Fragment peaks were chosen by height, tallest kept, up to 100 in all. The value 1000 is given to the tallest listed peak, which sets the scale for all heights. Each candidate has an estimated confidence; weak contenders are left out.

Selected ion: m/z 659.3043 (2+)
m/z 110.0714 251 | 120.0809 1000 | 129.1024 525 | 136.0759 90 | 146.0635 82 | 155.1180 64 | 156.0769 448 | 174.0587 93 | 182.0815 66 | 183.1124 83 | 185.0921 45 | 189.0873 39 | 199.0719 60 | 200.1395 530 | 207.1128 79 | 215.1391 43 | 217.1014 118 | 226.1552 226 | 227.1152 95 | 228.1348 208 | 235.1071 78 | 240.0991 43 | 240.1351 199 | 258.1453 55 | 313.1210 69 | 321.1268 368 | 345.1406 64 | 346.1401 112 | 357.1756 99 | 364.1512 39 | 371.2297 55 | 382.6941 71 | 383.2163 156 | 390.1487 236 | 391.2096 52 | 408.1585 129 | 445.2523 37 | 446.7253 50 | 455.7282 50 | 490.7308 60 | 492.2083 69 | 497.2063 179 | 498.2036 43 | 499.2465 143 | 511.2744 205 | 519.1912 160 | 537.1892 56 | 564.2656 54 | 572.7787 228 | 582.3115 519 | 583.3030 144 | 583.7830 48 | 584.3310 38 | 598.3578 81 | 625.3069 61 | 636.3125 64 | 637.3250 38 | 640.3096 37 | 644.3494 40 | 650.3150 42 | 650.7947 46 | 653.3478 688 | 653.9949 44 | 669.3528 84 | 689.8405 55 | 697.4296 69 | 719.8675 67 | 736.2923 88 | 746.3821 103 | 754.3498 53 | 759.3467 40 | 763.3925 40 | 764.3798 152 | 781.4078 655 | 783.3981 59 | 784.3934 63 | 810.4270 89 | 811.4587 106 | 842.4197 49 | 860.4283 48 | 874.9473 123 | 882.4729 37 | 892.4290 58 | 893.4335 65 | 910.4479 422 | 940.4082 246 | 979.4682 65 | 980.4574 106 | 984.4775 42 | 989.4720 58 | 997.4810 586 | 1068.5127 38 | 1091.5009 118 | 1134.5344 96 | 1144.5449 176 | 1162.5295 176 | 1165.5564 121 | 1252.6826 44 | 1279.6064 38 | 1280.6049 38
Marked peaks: 110.0714 [immonium H], 120.0809 [immonium F], 146.0635 [a1], 156.0769 [y1], 174.0587 [b1], 207.1128 [int(FS-CO)], 227.1152 [y2], 235.1071 [int(FS)], 321.1268 [b2], 345.1406 [int(SEQ)], 346.1401 [int(FSE-H2O)], 364.1512 [int(FSE)], 382.6941 [y7-NH3++], 383.2163 [y3], 390.1487 [b3-H2O], 391.2096 [y7++], 408.1585 [b3], 446.7253 [y8-H2O++], 455.7282 [y8++], 490.7308 [y9-NH3++], 492.2083 [int(FSEQ)], 499.2465 [y9++], 511.2744 [y4], 519.1912 [b4-H2O], 564.2656 [y10-NH3++], 572.7787 [y10++], 582.3115 [y5], 650.7947 [parent-NH3++], 653.3478 [y6], 736.2923 [b6], 764.3798 [y7-NH3], 781.4078 [y7], 910.4479 [y8], 979.4682 [y9-H2O], 980.4574 [y9-NH3], 997.4810 [y9], 1091.5009 [b9], 1134.5344 [a10], 1144.5449 [y10], 1162.5295 [b10]
First choice: (ac)-MFSEQAAQRAH
Assignment confidence: 99%
Share of listed intensity explained: 60%
Bonds covered: 10 of 10
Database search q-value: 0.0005
From protein: DNA polymerase delta subunit 2 (POLD2, P49005)
Protein positions: 1-11
Order taken from the database: none
Further peaks fit a co-eluting peptide: NLEKIVNPKGEEKPSMY, charge 3, m/z 659.34; its peaks: 182.0815 [y1], 228.1348 [b2], 313.1210 [y2], 357.1756 [b3], 497.2063 [y4], 598.3578 [b5], 697.4296 [b6], 754.3498 [y6], 940.4082 [y8], 1165.5564 [y10], 1279.6064 [y11]

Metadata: The study covers Escherichia coli and Homo sapiens. Sample preparation did not include digestion with a protease. Fragment spectra were generated by HCD and measured on Orbitrap Exploris 480.